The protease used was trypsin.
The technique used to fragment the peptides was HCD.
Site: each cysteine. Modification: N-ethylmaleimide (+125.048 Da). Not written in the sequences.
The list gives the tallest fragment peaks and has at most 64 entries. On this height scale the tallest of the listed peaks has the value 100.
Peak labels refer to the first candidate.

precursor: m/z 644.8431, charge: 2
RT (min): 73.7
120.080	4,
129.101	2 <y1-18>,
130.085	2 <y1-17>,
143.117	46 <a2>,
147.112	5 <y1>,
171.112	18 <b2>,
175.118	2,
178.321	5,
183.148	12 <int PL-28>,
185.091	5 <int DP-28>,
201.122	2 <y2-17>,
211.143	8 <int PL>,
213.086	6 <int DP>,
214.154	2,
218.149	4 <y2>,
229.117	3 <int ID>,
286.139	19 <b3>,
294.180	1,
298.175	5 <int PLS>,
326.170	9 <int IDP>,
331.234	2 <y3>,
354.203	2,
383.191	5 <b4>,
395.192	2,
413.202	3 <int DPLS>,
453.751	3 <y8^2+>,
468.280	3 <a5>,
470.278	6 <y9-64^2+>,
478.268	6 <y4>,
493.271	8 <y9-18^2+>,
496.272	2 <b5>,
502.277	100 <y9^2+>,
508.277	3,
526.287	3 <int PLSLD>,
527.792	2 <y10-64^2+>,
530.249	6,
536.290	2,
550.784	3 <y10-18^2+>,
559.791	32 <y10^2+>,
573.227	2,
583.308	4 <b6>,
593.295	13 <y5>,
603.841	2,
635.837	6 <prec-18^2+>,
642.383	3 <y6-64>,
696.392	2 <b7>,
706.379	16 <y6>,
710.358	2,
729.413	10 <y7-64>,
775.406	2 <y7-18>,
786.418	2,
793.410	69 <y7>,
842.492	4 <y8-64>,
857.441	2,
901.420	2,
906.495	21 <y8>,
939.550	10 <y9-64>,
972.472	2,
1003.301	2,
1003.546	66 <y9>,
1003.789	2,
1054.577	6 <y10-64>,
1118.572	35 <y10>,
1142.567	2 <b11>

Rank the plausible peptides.
GIDPLSLDM(+15.99)LAK - 99%

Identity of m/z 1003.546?
The peak at m/z 1003.546 is y9: the last 9 residues (PLSLDMLAK), charge 1+.